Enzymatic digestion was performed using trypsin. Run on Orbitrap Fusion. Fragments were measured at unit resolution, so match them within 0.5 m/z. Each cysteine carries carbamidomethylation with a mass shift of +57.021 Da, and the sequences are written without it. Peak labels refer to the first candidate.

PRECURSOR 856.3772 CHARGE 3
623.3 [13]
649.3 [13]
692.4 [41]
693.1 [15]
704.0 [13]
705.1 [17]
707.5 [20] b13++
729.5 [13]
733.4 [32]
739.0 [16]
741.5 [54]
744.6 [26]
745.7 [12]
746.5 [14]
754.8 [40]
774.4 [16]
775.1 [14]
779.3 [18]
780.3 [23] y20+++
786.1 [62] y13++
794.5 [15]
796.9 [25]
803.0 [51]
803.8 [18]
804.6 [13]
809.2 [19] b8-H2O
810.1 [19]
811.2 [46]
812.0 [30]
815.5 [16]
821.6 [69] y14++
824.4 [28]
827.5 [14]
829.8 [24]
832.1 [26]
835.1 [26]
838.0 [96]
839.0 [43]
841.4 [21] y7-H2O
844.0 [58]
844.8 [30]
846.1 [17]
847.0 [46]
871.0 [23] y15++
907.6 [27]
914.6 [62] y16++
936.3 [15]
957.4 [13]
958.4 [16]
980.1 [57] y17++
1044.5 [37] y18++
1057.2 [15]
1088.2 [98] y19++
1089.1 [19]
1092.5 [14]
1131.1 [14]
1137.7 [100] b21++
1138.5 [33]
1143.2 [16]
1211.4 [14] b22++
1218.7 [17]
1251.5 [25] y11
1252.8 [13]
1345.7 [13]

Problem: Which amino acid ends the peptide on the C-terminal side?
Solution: Lysine, K.

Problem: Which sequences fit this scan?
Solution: {"GGDYSEMSVAYRPSHADATYDFK": 0.99}

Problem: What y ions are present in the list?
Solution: y11, y13, y14, y15, y16, y17, y18, y19 and y20.